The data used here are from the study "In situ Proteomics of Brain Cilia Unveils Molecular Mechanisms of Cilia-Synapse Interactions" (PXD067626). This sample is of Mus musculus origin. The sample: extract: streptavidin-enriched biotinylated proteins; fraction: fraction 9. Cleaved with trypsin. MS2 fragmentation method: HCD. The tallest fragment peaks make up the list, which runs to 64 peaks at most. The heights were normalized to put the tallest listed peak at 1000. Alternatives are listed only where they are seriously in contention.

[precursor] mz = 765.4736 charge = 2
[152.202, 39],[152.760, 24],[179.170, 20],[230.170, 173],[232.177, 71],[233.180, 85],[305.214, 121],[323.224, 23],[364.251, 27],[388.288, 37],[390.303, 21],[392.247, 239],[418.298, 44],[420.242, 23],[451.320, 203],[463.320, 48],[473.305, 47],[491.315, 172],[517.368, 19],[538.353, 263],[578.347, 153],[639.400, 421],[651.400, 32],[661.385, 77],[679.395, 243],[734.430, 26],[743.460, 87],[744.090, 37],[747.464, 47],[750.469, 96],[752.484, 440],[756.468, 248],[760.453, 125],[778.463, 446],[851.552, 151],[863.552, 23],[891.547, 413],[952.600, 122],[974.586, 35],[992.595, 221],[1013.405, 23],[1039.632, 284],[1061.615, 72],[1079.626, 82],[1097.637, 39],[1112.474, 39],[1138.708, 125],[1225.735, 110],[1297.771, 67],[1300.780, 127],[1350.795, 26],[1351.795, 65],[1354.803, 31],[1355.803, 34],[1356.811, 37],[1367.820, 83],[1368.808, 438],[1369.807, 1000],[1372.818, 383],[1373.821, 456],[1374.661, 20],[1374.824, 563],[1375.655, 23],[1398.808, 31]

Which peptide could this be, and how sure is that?
  (tmtpro)-SVSTVLTSK(tmtpro) (secure)

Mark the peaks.
y(1) at 451.320, y(2) at 538.353, y(3) at 639.400, y(4) at 752.484, y(5) at 851.552, y(6) at 952.600, y(7) at 1039.632, y(8) at 1138.708, b(1) at 392.247, b(2) at 491.315, b(3) at 578.347, b(4) at 679.395, b(5) at 778.463, b(6) at 891.547, b(7) at 992.595, b(8) at 1079.626, b(2)-H2O at 473.305, b(4)-H2O at 661.385, b(5)-H2O at 760.453, b(7)-H2O at 974.586, b(8)-H2O at 1061.615, a(1) at 364.251, a(2) at 463.320, a(4) at 651.400, a(5) at 750.469, a(6) at 863.552, parent-H2O²⁺ at 756.468, tag ion at 305.214

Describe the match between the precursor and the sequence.
Compared with the calculated m/z (765.4734), the error amounts to +0.3 ppm.

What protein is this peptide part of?
Hemoglobin subunit alpha (Hba, P01942), residues 132 to 140; the same sequence is also encoded elsewhere (other genes: 6).

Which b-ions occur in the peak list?
b1, b2, b3, b4, b5, b6, b7 and b8.